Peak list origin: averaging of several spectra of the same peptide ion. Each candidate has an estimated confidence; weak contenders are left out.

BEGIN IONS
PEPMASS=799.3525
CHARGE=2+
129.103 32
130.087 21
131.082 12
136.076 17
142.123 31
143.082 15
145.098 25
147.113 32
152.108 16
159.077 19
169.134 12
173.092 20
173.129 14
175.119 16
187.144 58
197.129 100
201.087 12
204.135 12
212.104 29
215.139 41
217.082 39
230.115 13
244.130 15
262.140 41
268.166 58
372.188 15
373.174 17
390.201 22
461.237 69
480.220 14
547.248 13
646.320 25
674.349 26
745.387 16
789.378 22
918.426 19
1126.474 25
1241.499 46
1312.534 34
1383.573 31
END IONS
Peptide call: LTAADY[Nitro]EDNVAQDK 99%
Mods: nitration on Y6
Chemical formula: C65H100N18O29
Share of listed intensity explained: 73%
Bonds covered: 11 of 13
From protein: 2-methylcitrate dehydratase (prpD, P77243)
Matched peaks: 129.103 (y1-H2O), 130.087 (y1-NH3), 136.076 (imm(Y)), 143.082 (internal-AA), 145.098 (internal-TA-CO), 147.113 (y1), 173.092 (internal-TA), 187.144 (a2), 197.129 (b2-H2O), 215.139 (b2), 244.130 (y2-H2O), 262.140 (y2), 268.166 (b3-H2O), 372.188 (y3-H2O), 373.174 (y3-NH3), 390.201 (y3), 461.237 (y4), 674.349 (y6), 789.378 (y7), 918.426 (y8), 1126.474 (y9), 1241.499 (y10), 1312.534 (y11), 1383.573 (y12)

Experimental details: Sample source (organism): Escherichia coli. The spectra were recorded with HCD fragmentation.